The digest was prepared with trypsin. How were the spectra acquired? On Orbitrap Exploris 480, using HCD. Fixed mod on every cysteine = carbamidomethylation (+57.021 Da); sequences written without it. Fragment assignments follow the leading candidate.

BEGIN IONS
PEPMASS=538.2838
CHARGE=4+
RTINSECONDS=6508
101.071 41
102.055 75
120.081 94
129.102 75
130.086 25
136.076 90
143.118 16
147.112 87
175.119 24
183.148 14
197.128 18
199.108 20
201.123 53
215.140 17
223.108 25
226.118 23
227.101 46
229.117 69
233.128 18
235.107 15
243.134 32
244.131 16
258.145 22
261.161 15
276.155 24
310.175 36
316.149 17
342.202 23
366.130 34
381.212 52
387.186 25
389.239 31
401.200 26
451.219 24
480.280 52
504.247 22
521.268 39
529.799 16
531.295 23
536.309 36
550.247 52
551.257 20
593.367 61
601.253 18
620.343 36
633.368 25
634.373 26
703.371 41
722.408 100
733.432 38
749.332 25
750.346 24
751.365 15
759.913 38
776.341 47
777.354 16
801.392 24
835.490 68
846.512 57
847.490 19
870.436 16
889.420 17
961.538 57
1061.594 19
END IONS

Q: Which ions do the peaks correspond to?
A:
m/z 147.112: y1+ +K
m/z 276.155: y2+ +E
m/z 389.239: y3+ +L
m/z 536.309: y4+ +F
m/z 703.371: y11++
m/z 759.913: y12++ +L
m/z 244.131: b2+ +DK
m/z 504.247: b4+ +PY
m/z 751.365: b12++
m/z 129.102: y1-H2O+
m/z 130.086: y1-NH3+
m/z 258.145: y2-H2O+
m/z 226.118: b2-H2O+
m/z 227.101: b2-NH3+
m/z 101.071: imm. Q
m/z 102.055: imm. E
m/z 120.081: imm. F
m/z 136.076: imm. Y

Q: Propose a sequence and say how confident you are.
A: DKPYQLDDRLEQLFLEK
Estimated probability: 99%
Likely also present: YSDIAPELEIVAYK/3 at m/z 537.61, with y2+ 310.175, b3+ 366.130, y3+ 381.212, y4+ 480.280, y5+ 593.367, y6+ 722.408, y7+ 835.490, y9+ 1061.594